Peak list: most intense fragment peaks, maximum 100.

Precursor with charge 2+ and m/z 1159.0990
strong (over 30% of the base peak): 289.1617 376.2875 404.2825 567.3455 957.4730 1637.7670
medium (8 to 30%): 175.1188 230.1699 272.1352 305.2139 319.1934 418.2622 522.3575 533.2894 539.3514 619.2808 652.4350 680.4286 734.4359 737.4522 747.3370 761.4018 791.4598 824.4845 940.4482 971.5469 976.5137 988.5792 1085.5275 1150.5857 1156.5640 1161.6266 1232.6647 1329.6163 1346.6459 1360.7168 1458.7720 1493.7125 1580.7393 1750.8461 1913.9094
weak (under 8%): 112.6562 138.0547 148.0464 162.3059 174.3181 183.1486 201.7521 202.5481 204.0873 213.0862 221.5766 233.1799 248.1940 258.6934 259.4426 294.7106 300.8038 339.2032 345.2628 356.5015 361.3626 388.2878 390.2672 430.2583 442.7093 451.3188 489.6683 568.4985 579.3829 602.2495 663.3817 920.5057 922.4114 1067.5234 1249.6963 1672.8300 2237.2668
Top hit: (tmtpro)-VYIGSFW(kyn)AQPLQNTDNR
Reliability: 90%
Other possibilities: none
Mods: a TMTpro tag on the N-terminus and oxidation to kynurenine on W7 | Theoretical neutral mass: 2316.1823 Da | Mass error: +0.5 ppm | Bond coverage: 13 of 16 | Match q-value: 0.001 | Protein: EH domain-containing protein 4 (Ehd4, Q9EQP2) | Protein's organism: Mus musculus | Residues whose order the peaks leave open: P10-L11, N13-D15
Labelled peaks:
- 175.1188: y1
- 289.1617: y2
- 619.2808: y5
- 747.3370: y6
- 957.4730: y8
- 1085.5275: y9
- 1156.5640: y10
- 1346.6459: y11
- 1493.7125: y12
- 1580.7393: y13
- 1637.7670: y14
- 1750.8461: y15
- 1913.9094: y16
- 404.2825: b1
- 567.3455: b2
- 680.4286: b3
- 737.4522: b4
- 824.4845: b5
- 971.5469: b6
- 1161.6266: b7
- 1232.6647: b8
- 1360.7168: b9
- 272.1352: y2-NH3
- 602.2495: y5-NH3
- 940.4482: y8-NH3
- 1067.5234: y9-H2O
- 1329.6163: y11-NH3
- 376.2875: a1
- 539.3514: a2
- 652.4350: a3
- 1150.5857: p-NH3++
- 339.2032: int. QPL
- 305.2139: cleaved tag

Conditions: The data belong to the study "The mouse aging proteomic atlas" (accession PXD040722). The analysed material came from Mus musculus. Recorded for this sample: strain: C57BL/6J; genotype: wild type; mixed in run: ages 6, 15, 24 and 30 months. Digestion: trypsin. Acquired on Orbitrap Fusion Lumos.